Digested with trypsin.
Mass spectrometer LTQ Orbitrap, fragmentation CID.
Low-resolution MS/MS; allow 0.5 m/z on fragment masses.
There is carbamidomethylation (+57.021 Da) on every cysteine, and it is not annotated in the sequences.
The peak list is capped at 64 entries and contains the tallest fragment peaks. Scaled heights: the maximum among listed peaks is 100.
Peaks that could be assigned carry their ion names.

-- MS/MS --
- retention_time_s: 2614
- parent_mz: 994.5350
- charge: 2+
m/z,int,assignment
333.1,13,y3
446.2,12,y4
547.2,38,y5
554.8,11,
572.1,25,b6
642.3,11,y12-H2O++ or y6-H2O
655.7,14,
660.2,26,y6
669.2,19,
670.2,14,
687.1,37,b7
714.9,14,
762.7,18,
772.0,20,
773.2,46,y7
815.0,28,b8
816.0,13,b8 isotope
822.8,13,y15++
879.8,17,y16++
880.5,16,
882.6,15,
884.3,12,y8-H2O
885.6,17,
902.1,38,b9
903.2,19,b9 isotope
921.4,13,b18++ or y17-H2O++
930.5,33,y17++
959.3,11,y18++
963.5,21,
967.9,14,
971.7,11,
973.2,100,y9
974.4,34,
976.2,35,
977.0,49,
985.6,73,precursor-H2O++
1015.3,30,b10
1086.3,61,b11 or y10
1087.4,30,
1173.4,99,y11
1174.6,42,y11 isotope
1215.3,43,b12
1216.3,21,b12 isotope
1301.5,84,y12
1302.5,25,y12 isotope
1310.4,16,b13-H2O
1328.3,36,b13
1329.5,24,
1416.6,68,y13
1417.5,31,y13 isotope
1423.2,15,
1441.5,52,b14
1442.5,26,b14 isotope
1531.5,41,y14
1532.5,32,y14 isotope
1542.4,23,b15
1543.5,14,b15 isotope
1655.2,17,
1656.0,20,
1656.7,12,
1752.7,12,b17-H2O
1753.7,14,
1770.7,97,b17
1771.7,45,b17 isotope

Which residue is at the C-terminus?
K, that is, lysine.

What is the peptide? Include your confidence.
#1 AGTNLDDKSIAELLTLDAK (0.99)